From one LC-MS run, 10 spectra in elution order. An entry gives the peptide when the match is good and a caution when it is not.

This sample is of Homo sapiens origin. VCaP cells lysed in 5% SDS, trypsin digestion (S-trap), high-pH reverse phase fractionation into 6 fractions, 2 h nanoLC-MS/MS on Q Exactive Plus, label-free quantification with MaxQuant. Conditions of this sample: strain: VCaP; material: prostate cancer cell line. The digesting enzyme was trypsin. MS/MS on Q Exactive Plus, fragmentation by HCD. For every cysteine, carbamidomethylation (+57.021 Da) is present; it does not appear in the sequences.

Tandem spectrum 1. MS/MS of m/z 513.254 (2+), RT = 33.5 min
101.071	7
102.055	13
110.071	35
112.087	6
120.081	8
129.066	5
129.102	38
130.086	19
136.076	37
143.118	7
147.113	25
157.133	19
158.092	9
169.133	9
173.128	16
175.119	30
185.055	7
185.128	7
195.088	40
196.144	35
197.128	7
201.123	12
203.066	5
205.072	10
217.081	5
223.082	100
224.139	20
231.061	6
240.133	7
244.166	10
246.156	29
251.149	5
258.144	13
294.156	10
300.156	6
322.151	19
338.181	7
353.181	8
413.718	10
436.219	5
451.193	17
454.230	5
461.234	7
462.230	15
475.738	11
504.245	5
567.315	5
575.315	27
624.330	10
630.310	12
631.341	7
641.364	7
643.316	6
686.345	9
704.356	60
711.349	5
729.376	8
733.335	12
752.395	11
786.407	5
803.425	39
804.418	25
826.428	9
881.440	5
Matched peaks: b2 223.082 | y6 704.356 | a2 195.088 | y7 803.425 | immonium H 110.071 | y1 175.119 | y2 246.156 | y5 575.315 | b3 322.151 | b4 451.193 | int(LS-CO) 173.128 | y4 462.230 | immonium E 102.055 | int(LS) 201.123 | b2-H2O 205.072 | a3 294.156 | y6-H2O 686.345 | y1-NH3 158.092 | immonium R-NH3 112.087 | prec-H2O^2+ 504.245 | int(SE) 217.081
Leading candidate: [Formyl]-GHVELSEAR
Chance of being right: 85%
From protein: Zinc finger CCCH-type antiviral protein 1-like (ZC3HAV1L, Q96H79)
Position in protein: 28-36

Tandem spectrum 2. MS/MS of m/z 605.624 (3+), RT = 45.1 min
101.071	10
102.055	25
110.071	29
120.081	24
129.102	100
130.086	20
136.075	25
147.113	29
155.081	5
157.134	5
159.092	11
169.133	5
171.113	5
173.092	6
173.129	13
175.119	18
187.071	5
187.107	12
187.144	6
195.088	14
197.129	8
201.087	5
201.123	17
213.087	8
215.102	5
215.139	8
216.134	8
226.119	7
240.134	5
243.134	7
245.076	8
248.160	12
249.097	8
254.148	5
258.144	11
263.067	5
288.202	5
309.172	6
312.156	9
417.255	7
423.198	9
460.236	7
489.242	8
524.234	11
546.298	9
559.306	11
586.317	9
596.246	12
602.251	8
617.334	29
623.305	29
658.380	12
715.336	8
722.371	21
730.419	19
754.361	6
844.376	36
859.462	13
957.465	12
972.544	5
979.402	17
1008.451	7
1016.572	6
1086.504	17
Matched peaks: y1-H2O 129.102 | y5 623.305 | y1 147.113 | immonium E 102.055 | immonium F 120.081 | y6 722.371 | y1-NH3 130.086 | b8 979.402 | y6-CH4SO 658.380 | y2 248.160 | y4 524.234 | y5-CH4SO 559.306 | y5^2+ 312.156 | b2 216.134 | y4-CH4SO 460.236
Leading candidate: SKFEENEDIVVM[Oxidation]ETK via the M+1 peak
Chance of being right: 99%
From protein: Inositol 1,4,5-trisphosphate-gated calcium channel ITPR3 (ITPR3, Q14573)
Position in protein: 954-968

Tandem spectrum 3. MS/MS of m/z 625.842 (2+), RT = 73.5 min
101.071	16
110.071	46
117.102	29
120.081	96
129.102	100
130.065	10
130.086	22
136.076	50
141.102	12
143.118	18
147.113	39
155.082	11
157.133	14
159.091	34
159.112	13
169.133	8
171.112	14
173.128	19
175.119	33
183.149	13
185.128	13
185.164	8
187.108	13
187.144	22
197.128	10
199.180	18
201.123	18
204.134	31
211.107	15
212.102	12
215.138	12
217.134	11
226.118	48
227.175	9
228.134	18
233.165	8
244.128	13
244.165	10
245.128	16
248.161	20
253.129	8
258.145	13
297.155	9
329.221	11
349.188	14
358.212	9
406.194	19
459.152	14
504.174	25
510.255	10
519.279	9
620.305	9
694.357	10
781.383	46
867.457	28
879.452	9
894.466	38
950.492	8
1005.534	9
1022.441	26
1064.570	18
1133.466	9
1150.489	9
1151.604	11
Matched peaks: b3-H2O 226.118 | y6 781.383 | y7 894.466 | immonium W 159.091 | y1 175.119 | y9 1064.570 | b2 187.108 | b3 244.128 | a2 159.112 | int(SGL) 258.145 | y10 1151.604 | y5 694.357 | y3-NH3 358.212
Leading candidate: VSGLLSW[Dioxidation]TLSR
Chance of being right: 85%
From protein: Cytosolic iron-sulfur assembly component 2A (CIAO2A, Q9H5X1)
Position in protein: 4-14

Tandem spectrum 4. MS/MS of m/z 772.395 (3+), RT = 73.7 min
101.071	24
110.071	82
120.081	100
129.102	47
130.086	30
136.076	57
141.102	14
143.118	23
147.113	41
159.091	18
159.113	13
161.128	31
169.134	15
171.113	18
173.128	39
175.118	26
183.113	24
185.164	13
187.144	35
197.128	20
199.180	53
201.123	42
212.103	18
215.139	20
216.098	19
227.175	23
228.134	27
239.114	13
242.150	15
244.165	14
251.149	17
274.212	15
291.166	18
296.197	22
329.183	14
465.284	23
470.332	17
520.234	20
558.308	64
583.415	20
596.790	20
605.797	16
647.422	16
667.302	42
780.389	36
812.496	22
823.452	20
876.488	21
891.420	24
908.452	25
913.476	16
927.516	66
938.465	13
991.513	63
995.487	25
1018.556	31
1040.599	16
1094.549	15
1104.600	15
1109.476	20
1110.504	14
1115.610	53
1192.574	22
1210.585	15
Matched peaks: none
Leading candidate: unknown

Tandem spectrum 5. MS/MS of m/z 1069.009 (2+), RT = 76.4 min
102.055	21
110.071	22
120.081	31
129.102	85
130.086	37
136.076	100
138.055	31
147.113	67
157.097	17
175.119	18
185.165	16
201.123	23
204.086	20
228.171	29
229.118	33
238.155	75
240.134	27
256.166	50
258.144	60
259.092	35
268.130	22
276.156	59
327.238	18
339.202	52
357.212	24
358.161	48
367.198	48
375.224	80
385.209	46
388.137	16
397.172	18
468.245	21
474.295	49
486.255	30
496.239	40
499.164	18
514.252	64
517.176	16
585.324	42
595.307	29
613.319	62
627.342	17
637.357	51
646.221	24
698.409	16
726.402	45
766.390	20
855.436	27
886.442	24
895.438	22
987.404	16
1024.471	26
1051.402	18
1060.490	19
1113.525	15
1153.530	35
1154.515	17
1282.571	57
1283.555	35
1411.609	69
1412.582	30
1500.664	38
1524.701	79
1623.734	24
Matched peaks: immonium Y 136.076 | a1 129.102 | y3 375.224 | y12 1524.701 | b2-H2O 238.155 | y11 1411.609 | y1 147.113 | b4 514.252 | b5 613.319 | y2-H2O 258.144 | y2 276.156 | y10 1282.571 | y5 637.357 | b2 256.166 | y4 474.295 | int(VEE) 358.161 | b3-H2O 367.198 | b3 385.209 | b6 726.402 | a5 585.324 | b4-H2O 496.239 | b12 1500.664 | y1-NH3 130.086 | y9 1153.530 | int(EE) 259.092 | int(VE) 229.118 | a4 486.255 | a2 228.171 | b5-H2O 595.307 | b7 855.436 | y8 1024.471 | a3 357.212 | int(VE-CO) 201.123 | y7 895.438 | immonium E 102.055 | y6 766.390 | prec-NH3^2+ 1060.490 | b1 157.097 | int(EEEE) 517.176 | int(EEE) 388.137 | a6 698.409 | b9 1113.525
Leading candidate: [Formyl]-KVEEVLEEEEEEYVVEK
Chance of being right: 90%
From protein: Chromobox protein homolog 1 (CBX1, P83916)
Position in protein: 9-25

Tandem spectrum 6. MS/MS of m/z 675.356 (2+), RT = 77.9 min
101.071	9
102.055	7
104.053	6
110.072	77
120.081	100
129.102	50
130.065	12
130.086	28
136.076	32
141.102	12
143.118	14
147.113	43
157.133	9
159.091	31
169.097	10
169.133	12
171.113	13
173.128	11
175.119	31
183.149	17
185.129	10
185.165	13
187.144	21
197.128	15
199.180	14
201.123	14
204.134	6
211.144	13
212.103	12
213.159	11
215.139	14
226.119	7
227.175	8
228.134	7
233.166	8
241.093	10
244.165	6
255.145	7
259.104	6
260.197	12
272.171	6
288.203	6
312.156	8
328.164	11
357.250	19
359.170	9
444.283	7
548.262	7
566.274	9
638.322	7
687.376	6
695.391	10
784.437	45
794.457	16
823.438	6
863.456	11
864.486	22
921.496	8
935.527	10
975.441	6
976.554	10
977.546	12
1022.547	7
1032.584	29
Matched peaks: immonium H 110.072 | y1-H2O 129.102 | y7 784.437 | y1 147.113 | immonium W 159.091 | y1-NH3 130.086 | y3 357.250 | y2 260.197 | b2 328.164 | b4 566.274 | y8 921.496 | y4 444.283 | b4-H2O 548.262 | y9 1022.547 | b8-H2O 975.441 | y6 687.376
Leading candidate: [Formyl]-IWTHPGWSPLK
Chance of being right: 85%
From protein: U4/U6 small nuclear ribonucleoprotein Prp4 (PRPF4, O43172)
Position in protein: 476-486

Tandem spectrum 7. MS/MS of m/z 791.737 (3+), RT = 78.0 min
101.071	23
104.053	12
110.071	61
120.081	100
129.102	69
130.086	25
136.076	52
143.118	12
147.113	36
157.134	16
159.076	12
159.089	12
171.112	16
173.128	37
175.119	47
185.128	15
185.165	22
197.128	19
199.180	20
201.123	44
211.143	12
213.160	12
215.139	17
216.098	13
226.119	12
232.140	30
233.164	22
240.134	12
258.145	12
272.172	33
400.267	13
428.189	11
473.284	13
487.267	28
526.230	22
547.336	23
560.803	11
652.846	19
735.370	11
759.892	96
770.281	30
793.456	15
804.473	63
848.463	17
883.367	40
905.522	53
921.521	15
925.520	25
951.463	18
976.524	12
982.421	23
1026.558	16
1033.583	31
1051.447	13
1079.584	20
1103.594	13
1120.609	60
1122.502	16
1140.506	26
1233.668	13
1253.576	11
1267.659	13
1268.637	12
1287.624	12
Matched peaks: immonium F 120.081 | y7 804.473 | immonium H 110.071 | y10 1120.609 | y8 905.522 | y1 175.119 | int(LS) 201.123 | b8 883.367 | int(LS-CO) 173.128 | y2 272.172 | y9 1033.583 | b7 770.281 | b11 1140.506 | immonium Q 101.071 | y4 547.336 | int(IV-CO) 185.165 | b10-H2O^2+ 526.230 | b11-H2O 1122.502 | int(AI-CO) 157.134 | int(AI) 185.128 | y15-H2O^2+ 793.456 | b10-H2O 1051.447 | y3 400.267 | y10-NH3 1103.594 | int(SQ) 216.098 | int(VSA) 258.145 | immonium W 159.089 | int(IV) 213.160 | int(VSA-H2O) 240.134 | int(SA) 159.076 | y10^2+ 560.803 | b12 1253.576
Leading candidate: NDW[Dioxidation]HGGAIVSALSQTGSLFKPR
Chance of being right: 80%

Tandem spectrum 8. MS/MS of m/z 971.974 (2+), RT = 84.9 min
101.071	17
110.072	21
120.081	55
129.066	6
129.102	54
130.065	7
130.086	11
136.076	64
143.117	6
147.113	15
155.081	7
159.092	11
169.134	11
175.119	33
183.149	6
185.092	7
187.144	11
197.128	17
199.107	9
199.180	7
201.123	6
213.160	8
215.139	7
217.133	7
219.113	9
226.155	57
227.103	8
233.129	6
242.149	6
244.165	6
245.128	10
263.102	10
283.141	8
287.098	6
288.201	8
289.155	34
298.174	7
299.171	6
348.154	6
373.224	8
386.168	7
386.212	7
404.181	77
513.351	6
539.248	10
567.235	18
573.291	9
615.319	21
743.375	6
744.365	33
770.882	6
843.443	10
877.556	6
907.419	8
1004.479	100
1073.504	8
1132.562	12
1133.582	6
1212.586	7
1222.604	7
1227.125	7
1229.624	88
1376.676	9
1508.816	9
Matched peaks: y9 1004.479 | y11 1229.624 | b3 404.181 | immonium Y 136.076 | int(PK) 226.155 | immonium F 120.081 | b2 289.155 | y7 744.365 | y1 175.119 | y11^2+ 615.319 | b4 567.235 | y10 1132.562 | int(FP) 245.128 | a4 539.248 | int(FD) 263.102 | y12 1376.676 | int(FPK) 373.224 | y8 907.419 | int(FP-CO) 217.133 | y11-NH3 1212.586 | b3-H2O 386.168
Leading candidate: [Formyl]-LFDYFPKPYPNSEAAR
Chance of being right: 80%

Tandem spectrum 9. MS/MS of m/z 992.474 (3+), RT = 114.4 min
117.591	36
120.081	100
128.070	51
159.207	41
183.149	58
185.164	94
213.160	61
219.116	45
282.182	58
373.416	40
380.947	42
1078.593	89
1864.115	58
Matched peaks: none
Leading candidate: not identified

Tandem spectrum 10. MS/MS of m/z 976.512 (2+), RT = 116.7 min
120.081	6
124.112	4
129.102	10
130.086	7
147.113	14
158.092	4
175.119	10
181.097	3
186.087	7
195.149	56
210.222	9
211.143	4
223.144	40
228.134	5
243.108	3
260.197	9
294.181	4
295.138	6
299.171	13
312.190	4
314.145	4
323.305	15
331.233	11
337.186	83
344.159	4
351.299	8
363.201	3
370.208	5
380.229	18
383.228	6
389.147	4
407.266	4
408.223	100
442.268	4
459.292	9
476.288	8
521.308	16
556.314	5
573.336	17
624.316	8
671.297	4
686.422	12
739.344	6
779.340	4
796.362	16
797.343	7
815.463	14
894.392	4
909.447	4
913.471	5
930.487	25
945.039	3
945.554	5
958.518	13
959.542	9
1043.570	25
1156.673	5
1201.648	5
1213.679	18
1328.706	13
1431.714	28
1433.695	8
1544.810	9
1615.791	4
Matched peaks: y9 1043.570 | b7 796.362 | y1 147.113 | y7 815.463 | y1-H2O 129.102 | y2 260.197 | y1-NH3 130.086 | y10 1156.673 | b8 909.447 | b7-NH3 779.340
Leading candidate: TKENDAHLVEVN[Deamidated]LNNIK
Chance of being right: 20%
Other candidates: TKENDAHLVEVNLNN[Deamidated]IK, probability 15%; TKENDAHLVEVNLN[Deamidated]NIK, probability 15%
These differ only in where the modification sits.